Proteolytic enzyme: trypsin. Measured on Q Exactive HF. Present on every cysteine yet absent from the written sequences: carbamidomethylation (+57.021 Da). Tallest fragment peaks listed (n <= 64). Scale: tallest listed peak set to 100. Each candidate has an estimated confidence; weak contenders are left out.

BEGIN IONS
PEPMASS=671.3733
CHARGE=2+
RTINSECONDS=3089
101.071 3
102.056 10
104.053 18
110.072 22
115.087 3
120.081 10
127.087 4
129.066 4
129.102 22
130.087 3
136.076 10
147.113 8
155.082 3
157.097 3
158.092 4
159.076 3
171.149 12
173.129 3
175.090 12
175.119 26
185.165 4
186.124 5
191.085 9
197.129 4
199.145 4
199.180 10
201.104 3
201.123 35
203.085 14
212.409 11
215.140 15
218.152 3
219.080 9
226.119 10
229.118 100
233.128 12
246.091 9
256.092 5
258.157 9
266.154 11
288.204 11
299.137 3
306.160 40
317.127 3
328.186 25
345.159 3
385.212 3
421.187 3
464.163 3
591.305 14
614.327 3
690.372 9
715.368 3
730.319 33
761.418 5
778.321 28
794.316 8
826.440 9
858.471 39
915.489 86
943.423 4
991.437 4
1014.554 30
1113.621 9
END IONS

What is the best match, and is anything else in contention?
VEVVGPAVSSELR - very high, 99%

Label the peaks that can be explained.
175.119,y1 +R
288.204,y2 +L
591.305,y5 +SSE
690.372,y6 +V
761.418,y7 +A
858.471,y8 +P
915.489,y9 +G
1014.554,y10 +V
1113.621,y11 +V
229.118,b2 +VE
328.186,b3 +V
158.092,y1-NH3
201.123,a2
127.087,internal-GP-CO
129.102,internal-VG-CO
155.082,internal-GP
157.097,internal-VG
171.149,internal-VV-CO
199.145,internal-VV
226.119,internal-GPA
102.056,imm(E)

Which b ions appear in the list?
b2 and b3.